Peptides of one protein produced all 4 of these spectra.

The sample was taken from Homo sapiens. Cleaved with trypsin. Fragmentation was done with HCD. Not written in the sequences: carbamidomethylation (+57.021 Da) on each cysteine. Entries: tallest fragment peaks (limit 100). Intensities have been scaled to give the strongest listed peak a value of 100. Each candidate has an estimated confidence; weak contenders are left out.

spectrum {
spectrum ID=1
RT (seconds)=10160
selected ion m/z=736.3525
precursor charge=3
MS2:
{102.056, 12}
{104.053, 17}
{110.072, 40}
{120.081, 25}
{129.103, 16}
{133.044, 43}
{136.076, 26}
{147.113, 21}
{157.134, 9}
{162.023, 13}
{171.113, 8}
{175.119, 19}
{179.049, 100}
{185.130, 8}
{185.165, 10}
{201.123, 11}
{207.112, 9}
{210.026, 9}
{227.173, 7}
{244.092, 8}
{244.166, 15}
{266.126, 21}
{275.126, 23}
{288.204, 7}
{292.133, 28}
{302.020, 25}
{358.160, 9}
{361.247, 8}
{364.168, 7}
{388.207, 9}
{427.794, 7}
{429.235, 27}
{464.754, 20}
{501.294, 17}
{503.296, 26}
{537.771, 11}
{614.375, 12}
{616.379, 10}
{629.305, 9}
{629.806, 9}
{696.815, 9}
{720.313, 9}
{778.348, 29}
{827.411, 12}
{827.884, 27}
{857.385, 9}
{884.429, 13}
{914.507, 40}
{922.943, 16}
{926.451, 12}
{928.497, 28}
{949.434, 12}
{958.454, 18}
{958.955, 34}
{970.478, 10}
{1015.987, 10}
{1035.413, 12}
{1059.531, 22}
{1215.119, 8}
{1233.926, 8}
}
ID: HHLIINEAMLEDAGHYALC
Probability: 0.99
Peaks accounted for: y1 179.049, y2 292.133, y6 720.313, y9 1035.413, b2 275.126, b3 388.207, b4 501.294, b5 614.375, b7^2 429.235, b8 928.497, b8^2 464.754, b9 1059.531, b16^2 922.943, b17^2 958.454, internal-AL-CO 157.134, internal-AL 185.130, internal-NE 244.092, internal-AGH 266.126, internal-LED 358.160, imm E 102.056, imm M 104.053, imm H 110.072, imm C(cam) 133.044, imm Y 136.076, b17^2 M+1 958.955

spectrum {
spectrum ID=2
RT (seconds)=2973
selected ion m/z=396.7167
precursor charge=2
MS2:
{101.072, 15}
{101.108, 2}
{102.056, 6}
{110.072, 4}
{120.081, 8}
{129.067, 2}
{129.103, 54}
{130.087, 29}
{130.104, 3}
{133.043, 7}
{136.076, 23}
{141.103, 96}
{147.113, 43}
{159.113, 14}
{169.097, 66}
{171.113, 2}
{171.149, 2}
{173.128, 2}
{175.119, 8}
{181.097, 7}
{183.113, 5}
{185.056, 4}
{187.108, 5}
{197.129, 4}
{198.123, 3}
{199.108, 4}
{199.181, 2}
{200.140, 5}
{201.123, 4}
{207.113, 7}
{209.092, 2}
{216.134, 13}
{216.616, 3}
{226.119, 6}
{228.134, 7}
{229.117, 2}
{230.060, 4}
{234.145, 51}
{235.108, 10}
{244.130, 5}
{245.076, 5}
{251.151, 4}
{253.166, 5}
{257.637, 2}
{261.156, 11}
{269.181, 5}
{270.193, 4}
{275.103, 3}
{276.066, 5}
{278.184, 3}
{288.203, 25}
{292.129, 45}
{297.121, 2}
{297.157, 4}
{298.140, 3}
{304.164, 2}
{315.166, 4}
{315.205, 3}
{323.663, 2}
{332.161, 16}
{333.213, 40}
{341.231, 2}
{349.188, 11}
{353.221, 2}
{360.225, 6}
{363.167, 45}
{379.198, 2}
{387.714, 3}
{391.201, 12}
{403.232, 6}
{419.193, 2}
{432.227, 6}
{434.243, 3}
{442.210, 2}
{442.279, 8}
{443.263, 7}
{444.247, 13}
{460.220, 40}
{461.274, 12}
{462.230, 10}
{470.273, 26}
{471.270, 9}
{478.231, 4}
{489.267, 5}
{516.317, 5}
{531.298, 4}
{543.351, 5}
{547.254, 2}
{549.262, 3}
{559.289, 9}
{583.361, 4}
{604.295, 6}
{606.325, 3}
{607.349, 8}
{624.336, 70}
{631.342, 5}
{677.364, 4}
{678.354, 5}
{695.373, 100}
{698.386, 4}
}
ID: PAYQVSK
Probability: 0.99
Peaks accounted for: y1 147.113, y2 234.145, y3 333.213, y4 461.274, y5 624.336, y6 695.373, b2 169.097, b3 332.161, b4 460.220, b5 559.289, y1-H2O 129.103, y1-NH3 130.087, y2-H2O 216.134, y3-H2O 315.205, y4-H2O 443.263, y4-NH3 444.247, y5-H2O 606.325, y6-H2O 677.364, y6-NH3 678.354, b4-H2O 442.210, a2 141.103, a3 304.164, a4 432.227, precursor-H2O^2 387.714, internal-VS-CO 159.113, internal-VS 187.108, internal-QV-CO 200.140, internal-AY-CO 207.113, internal-QV 228.134, internal-AY 235.108, internal-YQ 292.129, internal-QVS-H2O 297.157, internal-QVS 315.166, internal-AYQ 363.167, internal-YQV 391.201, internal-YQVS 478.231, imm Q 101.072, imm K 101.108, imm Y 136.076, y1-H2O M+1 130.104

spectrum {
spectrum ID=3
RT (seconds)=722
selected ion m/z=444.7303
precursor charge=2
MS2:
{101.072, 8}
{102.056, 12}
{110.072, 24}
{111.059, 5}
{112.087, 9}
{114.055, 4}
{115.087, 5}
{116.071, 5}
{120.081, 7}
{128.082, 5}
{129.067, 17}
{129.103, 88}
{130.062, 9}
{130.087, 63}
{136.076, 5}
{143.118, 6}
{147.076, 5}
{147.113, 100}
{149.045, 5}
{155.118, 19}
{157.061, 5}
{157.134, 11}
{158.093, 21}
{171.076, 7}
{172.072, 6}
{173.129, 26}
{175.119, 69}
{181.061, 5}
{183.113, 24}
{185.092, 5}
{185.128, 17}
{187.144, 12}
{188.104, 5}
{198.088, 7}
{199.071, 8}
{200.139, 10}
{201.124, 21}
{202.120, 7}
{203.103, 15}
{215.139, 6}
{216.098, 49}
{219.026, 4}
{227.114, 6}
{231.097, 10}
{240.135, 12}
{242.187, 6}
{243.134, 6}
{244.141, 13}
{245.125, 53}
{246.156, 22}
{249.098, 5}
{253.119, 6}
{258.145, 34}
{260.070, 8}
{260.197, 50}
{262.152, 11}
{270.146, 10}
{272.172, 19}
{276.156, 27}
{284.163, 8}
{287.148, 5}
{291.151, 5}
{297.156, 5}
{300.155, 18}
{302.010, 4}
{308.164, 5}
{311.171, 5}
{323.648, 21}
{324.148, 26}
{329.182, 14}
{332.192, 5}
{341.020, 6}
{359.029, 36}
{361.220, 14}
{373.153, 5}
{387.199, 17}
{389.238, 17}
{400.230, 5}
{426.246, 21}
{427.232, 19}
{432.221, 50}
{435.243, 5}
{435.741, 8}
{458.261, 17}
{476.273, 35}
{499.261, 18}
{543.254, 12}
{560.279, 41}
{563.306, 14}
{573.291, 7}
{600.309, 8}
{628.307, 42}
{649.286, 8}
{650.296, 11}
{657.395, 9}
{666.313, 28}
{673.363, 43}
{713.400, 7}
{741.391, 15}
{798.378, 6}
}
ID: TNLQGEAR
Probability: 0.98
Peaks accounted for: y1 175.119, y2 246.156, y4 432.221, y5 560.279, y6 673.363, b2 216.098, b3 329.182, y1-NH3 158.093, y5-NH3 543.254, b2-H2O 198.088, b2-NH3 199.071, b3-H2O 311.171, a2 188.104, imm Q 101.072, imm E 102.056, imm R-NH3 112.087

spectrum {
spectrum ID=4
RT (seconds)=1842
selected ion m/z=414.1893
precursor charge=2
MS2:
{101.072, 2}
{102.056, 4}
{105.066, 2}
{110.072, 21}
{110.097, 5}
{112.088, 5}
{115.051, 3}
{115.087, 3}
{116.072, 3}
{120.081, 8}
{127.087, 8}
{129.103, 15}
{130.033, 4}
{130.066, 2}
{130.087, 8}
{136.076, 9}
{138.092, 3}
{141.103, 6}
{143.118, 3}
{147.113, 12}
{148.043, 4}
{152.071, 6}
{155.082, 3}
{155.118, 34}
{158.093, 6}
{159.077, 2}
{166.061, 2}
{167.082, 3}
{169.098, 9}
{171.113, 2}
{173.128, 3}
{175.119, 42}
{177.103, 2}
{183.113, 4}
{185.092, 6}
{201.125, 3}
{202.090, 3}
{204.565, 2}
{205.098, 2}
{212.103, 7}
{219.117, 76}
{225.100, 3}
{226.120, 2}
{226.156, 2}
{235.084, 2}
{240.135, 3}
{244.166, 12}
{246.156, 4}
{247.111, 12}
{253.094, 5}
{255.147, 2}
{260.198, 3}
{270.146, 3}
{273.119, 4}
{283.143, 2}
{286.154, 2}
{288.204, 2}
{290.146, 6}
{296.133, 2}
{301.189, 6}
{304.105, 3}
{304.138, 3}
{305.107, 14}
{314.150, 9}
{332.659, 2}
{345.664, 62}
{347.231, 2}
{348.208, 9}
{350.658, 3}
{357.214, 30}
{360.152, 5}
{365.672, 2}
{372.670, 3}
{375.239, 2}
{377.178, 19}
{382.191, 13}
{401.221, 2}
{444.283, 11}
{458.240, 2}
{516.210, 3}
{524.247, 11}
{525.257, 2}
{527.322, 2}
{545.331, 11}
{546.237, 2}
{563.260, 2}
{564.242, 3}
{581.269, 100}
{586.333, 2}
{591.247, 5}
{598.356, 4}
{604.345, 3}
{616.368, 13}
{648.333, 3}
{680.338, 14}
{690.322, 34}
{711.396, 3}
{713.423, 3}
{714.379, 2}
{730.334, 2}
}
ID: M[Oxidation]VGFSDR
Probability: 0.99
Peaks accounted for: y1 175.119, y2 290.146, y3 377.178, y4 524.247, y5 581.269, y6 680.338, b2 247.111, y1-NH3 158.093, y2-NH3 273.119, y3-NH3 360.152, y5-H2O 563.260, y5-NH3 564.242, b2-CH4SO 183.113, b3-CH4SO 240.135, a2 219.117, precursor-CH4SO^2 382.191, imm R-NH3 112.088, imm F 120.081

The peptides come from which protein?
Myosin-binding protein C, cardiac-type (MYBPC3, Q14896).

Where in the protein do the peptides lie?
PAYQVSK (371-377), HHLIINEAMLEDAGHYALC (510-528), MVGFSDR (1144-1150), TNLQGEAR (1256-1263).

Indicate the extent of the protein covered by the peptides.
Sequence coverage is 3% (41 of 1274 residues).